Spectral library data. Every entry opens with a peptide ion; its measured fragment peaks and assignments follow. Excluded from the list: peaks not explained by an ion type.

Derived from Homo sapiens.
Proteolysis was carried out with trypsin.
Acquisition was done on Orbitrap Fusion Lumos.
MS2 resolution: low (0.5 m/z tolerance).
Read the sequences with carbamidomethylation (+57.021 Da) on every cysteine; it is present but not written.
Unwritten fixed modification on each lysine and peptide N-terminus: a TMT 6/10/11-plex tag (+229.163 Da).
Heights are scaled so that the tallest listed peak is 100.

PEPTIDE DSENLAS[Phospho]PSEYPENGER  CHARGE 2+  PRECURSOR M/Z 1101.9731
345.25: 14 "b1"
361.25: 2 "y3"
432.30: 4 "b2"
458.23: 4 "y4-NH3"
475.20: 17 "y4"
476.32: 5 "y4 13C"
561.27: 17 "b3"
562.29: 4 "b3 13C"
647.37: 4 "a4"
675.37: 26 "b4"
676.37: 10 "b4 13C"
683.39: 3 "y6-H2O"
684.39: 6 "y6-NH3"
701.37: 49 "y6"
702.40: 21 "y6 13C"
760.37: 13 "a5"
788.53: 33 "b5"
789.53: 12 "b5 13C"
846.49: 4 "y7-H2O"
847.45: 5 "y7-NH3"
848.59: 2 "y7-NH3 13C"
859.52: 24 "b6"
860.58: 11 "b6 13C"
864.44: 56 "y7"
865.46: 32 "y7 13C"
928.52: 100 "b7-H3PO4"
929.51: 72 "b7-H3PO4 13C"
993.43: 6 "y8"
1025.52: 5 "b8-H3PO4"
1177.52: 63 "y10"
1241.48: 16 "b10-H3PO4"
1246.46: 7 "y11-H3PO4"
1317.57: 13 "y12-H3PO4"
1321.55: 5 "b10-H2O"
1322.58: 6 "b10-NH3"
1327.44: 3 "y11-NH3"
1339.53: 8 "b10"
1404.60: 10 "b11-H3PO4"
1528.62: 3 "y13"
1529.64: 2 "y13 13C"
Probability correct: 0.99

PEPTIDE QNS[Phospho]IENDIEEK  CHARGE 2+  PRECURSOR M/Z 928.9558
330.29: 8 "a1"
376.24: 37 "y1"
444.29: 4 "a2"
472.26: 25 "b2"
505.38: 37 "y2"
541.35: 43 "b3-H3PO4"
634.45: 24 "y3"
635.34: 8 "y3 13C"
747.54: 100 "y4"
783.60: 27 "b5-H3PO4"
862.53: 35 "y5"
920.28: 37 "precursor-H2O^2+"
976.44: 42 "y6"
995.46: 16 "b6"
1012.64: 76 "b7-H3PO4"
1105.61: 35 "y7"
1110.46: 26 "b7"
1125.71: 12 "b8-H3PO4"
1218.73: 40 "y8"
1223.49: 8 "b8"
1254.72: 26 "b9-H3PO4"
1352.60: 6 "b9"
1383.63: 19 "b10-H3PO4"
1384.67: 6 "b10-H3PO4 13C"
1401.78: 33 "y10-H3PO4"
Probability correct: 0.99

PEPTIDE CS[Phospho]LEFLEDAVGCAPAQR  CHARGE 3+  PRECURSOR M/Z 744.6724
429.91: 2 "y8^2+"
454.19: 2 "y4-NH3"
471.27: 61 "y4"
472.28: 16 "y4 13C"
530.52: 14 "b6^2+"
542.30: 15 "y5"
543.30: 5 "y5 13C"
587.35: 4 "y11^2+"
652.31: 14 "b3-H2O or b8^2+"
688.08: 100 "b9^2+"
702.30: 15 "y6"
703.23: 9 "y6 13C"
759.38: 51 "y7"
760.46: 15 "y7 13C"
765.85: 13 "b11^2+"
799.41: 8 "b4"
858.45: 8 "y8"
859.52: 4 "y8 13C"
881.85: 12 "b13^2+"
946.32: 7 "b5"
947.25: 3 "b5 13C"
1059.50: 6 "b6"
1188.58: 2 "b7"
1189.63: 1 "b7 13C"
1374.69: 3 "b9"
Probability correct: 0.99

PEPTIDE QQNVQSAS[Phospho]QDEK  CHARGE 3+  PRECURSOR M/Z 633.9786
300.75: 23 "b3^2+"
350.44: 42 "b4^2+"
358.19: 13 "b1"
374.91: 10 "y4^2+"
376.34: 84 "y1"
409.32: 34 "y5-H3PO4^2+"
444.71: 45 "y6-H3PO4^2+"
448.95: 36 "b6-H2O^2+"
457.98: 54 "b6^2+"
484.34: 96 "b7-H2O^2+"
488.28: 45 "y2-NH3 or y7-H3PO4^2+"
493.48: 39 "b7^2+"
505.27: 72 "y2"
527.93: 32 "b8-H3PO4^2+"
537.46: 64 "y7^2+"
592.18: 67 "b9-H3PO4^2+ or y8-H2O^2+"
620.38: 100 "y3"
649.56: 40 "b10-H3PO4^2+"
698.42: 24 "b10^2+"
699.54: 85 "b4"
714.10: 36 "b11-H3PO4^2+"
748.36: 8 "y4"
763.01: 22 "b11^2+ or y11-H2O^2+"
817.58: 18 "y5-H3PO4"
827.46: 98 "b5"
828.50: 21 "b5 13C"
888.50: 16 "y6-H3PO4"
914.50: 34 "b6"
915.37: 29 "y5"
916.31: 4 "y5 13C"
975.59: 28 "y7-H3PO4"
985.50: 33 "b7"
1073.37: 6 "y7"
1103.70: 3 "y8-H3PO4"
Probability correct: 0.98

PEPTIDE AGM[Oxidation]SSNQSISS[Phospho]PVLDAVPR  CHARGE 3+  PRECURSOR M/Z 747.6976
272.14: 50 "y2"
371.26: 13 "y3"
372.24: 3 "y3 13C"
433.88: 8 "y8^2+"
442.32: 9 "y4"
443.28: 3 "y4 13C"
461.30: 11 "b7^2+"
512.00: 12 "y10-H3PO4^2+"
552.51: 39 "b9-H2O^2+"
557.37: 20 "y5"
558.29: 6 "y5 13C"
604.91: 6 "b10^2+"
617.40: 4 "y11^2+"
670.42: 10 "y6"
679.06: 10 "b5 or b11-H2O^2+"
728.00: 14 "b12-H2O^2+"
786.57: 14 "b13^2+"
793.53: 7 "b6"
794.46: 4 "b6 13C"
843.11: 17 "b14^2+"
866.60: 9 "y8"
867.65: 4 "y8 13C"
887.43: 10 "b16-H3PO4^2+"
921.44: 5 "b7"
985.86: 100 "b17^2+"
990.36: 4 "b8-H2O"
1008.45: 3 "b8"
1120.50: 12 "y10"
1121.57: 23 "b9"
1122.60: 12 "b9 13C"
1208.48: 2 "b10"
1277.47: 3 "b11-H3PO4"
1278.47: 1 "b11-H3PO4 13C"
1375.46: 1 "b11"
Probability correct: 0.98